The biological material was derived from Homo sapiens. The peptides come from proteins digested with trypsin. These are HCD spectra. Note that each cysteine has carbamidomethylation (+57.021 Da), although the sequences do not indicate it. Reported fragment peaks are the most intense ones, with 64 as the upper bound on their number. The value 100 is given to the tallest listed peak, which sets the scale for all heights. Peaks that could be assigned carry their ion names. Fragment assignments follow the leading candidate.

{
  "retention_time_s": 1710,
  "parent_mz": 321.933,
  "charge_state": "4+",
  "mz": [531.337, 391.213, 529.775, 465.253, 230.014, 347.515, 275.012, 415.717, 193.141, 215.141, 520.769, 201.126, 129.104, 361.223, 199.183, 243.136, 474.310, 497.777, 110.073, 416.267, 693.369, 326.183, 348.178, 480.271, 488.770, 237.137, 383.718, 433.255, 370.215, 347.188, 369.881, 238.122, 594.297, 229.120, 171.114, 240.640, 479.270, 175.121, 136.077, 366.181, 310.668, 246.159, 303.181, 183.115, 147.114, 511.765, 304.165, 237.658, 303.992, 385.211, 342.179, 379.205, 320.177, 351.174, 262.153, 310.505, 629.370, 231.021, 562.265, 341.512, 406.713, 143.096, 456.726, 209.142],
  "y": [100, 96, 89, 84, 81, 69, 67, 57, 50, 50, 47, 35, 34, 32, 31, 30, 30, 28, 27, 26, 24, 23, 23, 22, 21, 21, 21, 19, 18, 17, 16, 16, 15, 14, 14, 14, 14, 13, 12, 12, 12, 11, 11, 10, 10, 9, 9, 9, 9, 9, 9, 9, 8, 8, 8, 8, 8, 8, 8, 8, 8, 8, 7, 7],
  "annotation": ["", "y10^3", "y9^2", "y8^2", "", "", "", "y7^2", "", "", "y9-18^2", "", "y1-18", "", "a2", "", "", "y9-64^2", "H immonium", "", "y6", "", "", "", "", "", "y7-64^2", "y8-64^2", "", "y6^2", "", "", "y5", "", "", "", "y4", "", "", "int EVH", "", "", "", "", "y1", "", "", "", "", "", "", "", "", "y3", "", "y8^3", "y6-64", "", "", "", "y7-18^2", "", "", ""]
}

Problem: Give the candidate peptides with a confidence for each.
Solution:
  ILEVHVDKGM[Oxidation]K | 99%

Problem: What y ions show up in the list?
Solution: y1, y3, y4, y5, y6, y7, y8, y9 and y10.

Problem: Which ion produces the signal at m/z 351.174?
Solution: It is y3 at m/z 351.174: the last 3 residues (GMK), charge 1+.